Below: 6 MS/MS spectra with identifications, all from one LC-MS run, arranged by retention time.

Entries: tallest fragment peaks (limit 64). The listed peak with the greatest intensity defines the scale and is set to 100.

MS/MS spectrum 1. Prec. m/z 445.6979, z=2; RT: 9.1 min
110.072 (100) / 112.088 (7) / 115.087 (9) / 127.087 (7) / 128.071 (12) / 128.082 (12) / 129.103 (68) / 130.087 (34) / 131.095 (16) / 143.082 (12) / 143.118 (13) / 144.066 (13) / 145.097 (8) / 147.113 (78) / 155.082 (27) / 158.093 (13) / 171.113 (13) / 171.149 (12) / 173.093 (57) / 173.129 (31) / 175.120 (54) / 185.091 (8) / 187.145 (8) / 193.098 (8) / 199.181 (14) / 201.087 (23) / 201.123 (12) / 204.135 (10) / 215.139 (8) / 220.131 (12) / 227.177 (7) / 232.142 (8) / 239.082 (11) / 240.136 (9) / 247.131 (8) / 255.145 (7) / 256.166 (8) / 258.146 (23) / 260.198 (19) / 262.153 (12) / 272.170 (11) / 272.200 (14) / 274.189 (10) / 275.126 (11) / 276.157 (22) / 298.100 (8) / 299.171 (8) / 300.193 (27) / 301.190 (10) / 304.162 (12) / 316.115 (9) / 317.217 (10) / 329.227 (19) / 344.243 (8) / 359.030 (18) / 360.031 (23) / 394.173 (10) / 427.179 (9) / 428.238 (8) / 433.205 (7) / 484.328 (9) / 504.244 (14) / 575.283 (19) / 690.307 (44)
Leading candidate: AEDAAEER, strong, 95%
Molecular formula: C34H55N11O17
Explained intensity: 23%
Observed mass: 889.381 Da
Residues the ladder does not order: A1-E2
Peak labels:
ion	m/z
imm. R-NH3	112.088
y1-NH3	158.093
a2	173.093
y1	175.120
b2	201.087
b3-H2O	298.100
y2	304.162
b3	316.115
y3	433.205
y4	504.244
y5	575.283
y6	690.307

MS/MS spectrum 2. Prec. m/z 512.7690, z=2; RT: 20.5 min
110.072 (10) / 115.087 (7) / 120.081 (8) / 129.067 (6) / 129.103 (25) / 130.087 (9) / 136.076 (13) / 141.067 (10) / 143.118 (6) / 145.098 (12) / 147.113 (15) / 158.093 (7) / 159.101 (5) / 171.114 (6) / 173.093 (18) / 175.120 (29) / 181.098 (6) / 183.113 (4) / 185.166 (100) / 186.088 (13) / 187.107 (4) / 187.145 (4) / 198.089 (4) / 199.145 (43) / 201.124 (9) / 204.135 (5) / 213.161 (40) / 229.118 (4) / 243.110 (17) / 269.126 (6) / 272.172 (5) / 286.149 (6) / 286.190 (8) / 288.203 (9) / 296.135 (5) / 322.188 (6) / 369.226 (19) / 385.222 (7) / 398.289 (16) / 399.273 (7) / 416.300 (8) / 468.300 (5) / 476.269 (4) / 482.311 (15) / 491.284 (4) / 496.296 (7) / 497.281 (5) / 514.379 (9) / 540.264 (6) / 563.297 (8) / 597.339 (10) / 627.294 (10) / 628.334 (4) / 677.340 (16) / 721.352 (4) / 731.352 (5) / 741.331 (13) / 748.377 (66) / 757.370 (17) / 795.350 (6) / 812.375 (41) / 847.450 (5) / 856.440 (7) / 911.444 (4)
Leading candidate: LVANSAM[Oxidation]FR, very strong, 99%
Molecular formula: C44H73N13O13S
Explained intensity: 45%
Observed mass: 1023.523 Da
Residues the ladder does not order: A6-M7
Peak labels:
ion	m/z
imm. F	120.081
y1-NH3	158.093
y1	175.120
a2	185.166
b2	213.161
y2	322.188
y4	540.264
y5-CH4SO	563.297
y5	627.294
y6-CH4SO	677.340
y6	741.331
y7-CH4SO	748.377
y7-NH3	795.350
y7	812.375
y8-CH4SO	847.450
y8	911.444

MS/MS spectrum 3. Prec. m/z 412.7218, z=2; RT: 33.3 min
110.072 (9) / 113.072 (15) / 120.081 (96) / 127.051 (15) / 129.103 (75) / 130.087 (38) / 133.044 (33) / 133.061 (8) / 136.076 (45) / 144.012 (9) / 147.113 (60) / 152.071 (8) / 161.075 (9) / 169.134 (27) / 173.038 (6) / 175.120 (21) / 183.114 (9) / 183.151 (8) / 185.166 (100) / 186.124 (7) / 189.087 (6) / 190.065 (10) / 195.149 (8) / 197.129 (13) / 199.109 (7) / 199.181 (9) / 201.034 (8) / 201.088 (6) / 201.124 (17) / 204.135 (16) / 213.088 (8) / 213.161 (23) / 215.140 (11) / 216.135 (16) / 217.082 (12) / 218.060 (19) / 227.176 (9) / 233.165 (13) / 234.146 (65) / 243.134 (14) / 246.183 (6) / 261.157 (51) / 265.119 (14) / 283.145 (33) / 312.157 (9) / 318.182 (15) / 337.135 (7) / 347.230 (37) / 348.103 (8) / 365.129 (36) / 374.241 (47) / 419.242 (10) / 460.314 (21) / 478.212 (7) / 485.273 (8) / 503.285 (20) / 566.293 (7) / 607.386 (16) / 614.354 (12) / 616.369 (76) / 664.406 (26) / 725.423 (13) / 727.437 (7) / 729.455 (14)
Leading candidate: C[Carbamidomethyl]GFLLSK, very strong, 99%
Molecular formula: C37H61N9O10S
Explained intensity: 41%
Observed mass: 823.429 Da
Residues the ladder does not order: none
Peak labels:
ion	m/z
imm. F	120.081
y1-H2O	129.103
y1-NH3	130.087
a1	133.044
y1	147.113
a2	190.065
y2-H2O	216.135
b2	218.060
y2	234.146
int(GFL)	318.182
a3	337.135
y3	347.230
b3	365.129
y4	460.314
b4	478.212
y5	607.386
y6	664.406

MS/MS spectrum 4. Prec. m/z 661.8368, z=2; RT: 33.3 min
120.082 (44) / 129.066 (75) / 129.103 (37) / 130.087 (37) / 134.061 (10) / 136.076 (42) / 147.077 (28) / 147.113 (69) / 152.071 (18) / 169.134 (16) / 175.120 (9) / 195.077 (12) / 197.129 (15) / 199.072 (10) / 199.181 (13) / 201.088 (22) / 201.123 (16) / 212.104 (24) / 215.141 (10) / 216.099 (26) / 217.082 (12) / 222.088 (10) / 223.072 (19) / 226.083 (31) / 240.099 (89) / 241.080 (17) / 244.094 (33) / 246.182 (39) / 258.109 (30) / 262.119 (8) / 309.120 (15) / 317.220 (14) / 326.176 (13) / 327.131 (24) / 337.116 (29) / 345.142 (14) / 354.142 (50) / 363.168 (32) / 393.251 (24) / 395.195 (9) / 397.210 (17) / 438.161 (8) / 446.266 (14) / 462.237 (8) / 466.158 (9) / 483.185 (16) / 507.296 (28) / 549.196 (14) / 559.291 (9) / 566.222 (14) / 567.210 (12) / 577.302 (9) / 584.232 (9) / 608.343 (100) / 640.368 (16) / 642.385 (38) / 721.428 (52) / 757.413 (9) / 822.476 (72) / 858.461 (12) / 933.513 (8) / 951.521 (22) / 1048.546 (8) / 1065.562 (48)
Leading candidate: EQNETITNFVK, very strong, 99%
Molecular formula: C57H91N15O21
Explained intensity: 62%
Observed mass: 1321.659 Da
Residues the ladder does not order: E1-Q2
Peak labels:
ion	m/z
imm. F	120.082
y1-H2O	129.103
y1-NH3	130.087
y1	147.113
int(TI-H2O)	197.129
int(TI)	215.141
int(TN)	216.099
int(NE-H2O)	226.083
b2-H2O	240.099
b2-NH3	241.080
int(NE)	244.094
y2	246.182
b2	258.109
int(NF)	262.119
int(NET-H2O)	327.131
int(NET)	345.142
b3-H2O	354.142
int(TNF)	363.168
y3	393.251
int(TNFV)	462.237
b4-H2O	483.185
y4	507.296
b5-H2O	584.232
y5	608.343
y6	721.428
y7	822.476
y8-H2O	933.513
y8	951.521
y9	1065.562

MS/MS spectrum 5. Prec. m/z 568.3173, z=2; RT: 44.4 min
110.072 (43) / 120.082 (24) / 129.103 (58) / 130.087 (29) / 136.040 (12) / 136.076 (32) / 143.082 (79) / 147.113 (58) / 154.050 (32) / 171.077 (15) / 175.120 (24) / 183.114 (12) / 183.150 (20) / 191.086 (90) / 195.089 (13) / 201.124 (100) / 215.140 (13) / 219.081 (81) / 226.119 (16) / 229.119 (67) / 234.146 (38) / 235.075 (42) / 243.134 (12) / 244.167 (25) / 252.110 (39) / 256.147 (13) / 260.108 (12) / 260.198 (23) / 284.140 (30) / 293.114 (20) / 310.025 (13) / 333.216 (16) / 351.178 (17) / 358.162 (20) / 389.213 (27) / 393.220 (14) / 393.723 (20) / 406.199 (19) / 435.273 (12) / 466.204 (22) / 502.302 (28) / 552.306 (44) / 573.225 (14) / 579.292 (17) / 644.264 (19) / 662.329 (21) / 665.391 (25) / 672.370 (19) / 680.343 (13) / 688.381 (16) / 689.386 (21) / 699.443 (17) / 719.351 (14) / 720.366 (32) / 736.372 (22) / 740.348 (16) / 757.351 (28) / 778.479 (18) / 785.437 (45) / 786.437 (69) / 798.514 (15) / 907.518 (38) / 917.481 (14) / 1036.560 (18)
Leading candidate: VEELIYELK, very strong, 98%
Molecular formula: C53H86N10O17
Explained intensity: 30%
Observed mass: 1134.620 Da
Residues the ladder does not order: Y6-E7
Peak labels:
ion	m/z
y1-H2O	129.103
y1-NH3	130.087
imm. Y	136.076
y1	147.113
a2	201.124
b2	229.119
y2	260.198
b3	358.162
int(IYE)	406.199
y4	552.306
y5	665.391
y6	778.479
y7	907.518
y8	1036.560
Probably mixed in: SMMPWIGANK, 2+, precursor 567.78. Ions: b2 219.081, y4 389.213, y5 502.302, y6 688.381, y7 785.437

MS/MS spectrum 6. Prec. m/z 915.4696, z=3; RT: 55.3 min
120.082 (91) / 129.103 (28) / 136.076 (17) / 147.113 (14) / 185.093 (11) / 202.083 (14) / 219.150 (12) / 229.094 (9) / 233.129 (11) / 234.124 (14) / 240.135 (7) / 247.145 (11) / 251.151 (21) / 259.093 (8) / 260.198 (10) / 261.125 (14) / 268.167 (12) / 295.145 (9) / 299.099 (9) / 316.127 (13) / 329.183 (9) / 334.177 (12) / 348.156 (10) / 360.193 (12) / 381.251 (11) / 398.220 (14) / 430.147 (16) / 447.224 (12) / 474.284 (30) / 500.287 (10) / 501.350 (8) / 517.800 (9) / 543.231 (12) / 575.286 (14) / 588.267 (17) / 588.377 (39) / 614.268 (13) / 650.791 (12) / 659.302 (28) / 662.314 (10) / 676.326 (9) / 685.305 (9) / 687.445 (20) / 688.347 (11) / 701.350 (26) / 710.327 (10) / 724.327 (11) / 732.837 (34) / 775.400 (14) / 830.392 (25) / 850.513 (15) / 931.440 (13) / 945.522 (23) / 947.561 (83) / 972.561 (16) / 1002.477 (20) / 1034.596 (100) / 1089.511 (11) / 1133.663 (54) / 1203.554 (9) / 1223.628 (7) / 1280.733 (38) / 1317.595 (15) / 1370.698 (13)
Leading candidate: KESNEIETASNNFFVSPYVSQILK, very strong, 99%
Molecular formula: C123H190N30O41
Explained intensity: 78%
Observed mass: 2743.387 Da
Residues the ladder does not order: K1-E5, S20-I22
Peak labels:
ion	m/z
imm. F	120.082
y1-H2O	129.103
imm. Y	136.076
y1	147.113
int(SP)	185.093
int(SN)	202.083
int(FV-CO)	219.150
int(NN)	229.094
int(PY-CO)	233.129
b2-H2O	240.135
int(FV)	247.145
y2	260.198
int(PY)	261.125
int(FF)	295.145
int(SNN)	316.127
int(SQI)	329.183
int(FVS)	334.177
int(SPY)	348.156
int(PYV)	360.193
int(VSPY)	447.224
y8++	474.284
y9++	517.800
int(PYVSQ)	575.286
b5	588.267
y5	588.377
b12-NH3++	650.791
b12++	659.302
y6	687.445
b6	701.350
b13-NH3++	724.327
b13++	732.837
b7	830.392
y7	850.513
b8	931.440
y8	947.561
b9	1002.477
y9	1034.596
b10	1089.511
y10	1133.663
b11	1203.554
y11	1280.733
b12	1317.595

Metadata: Protein digestion was performed with trypsin. The mass spectrometer used was Q Exactive HF-X, with HCD as the fragmentation method.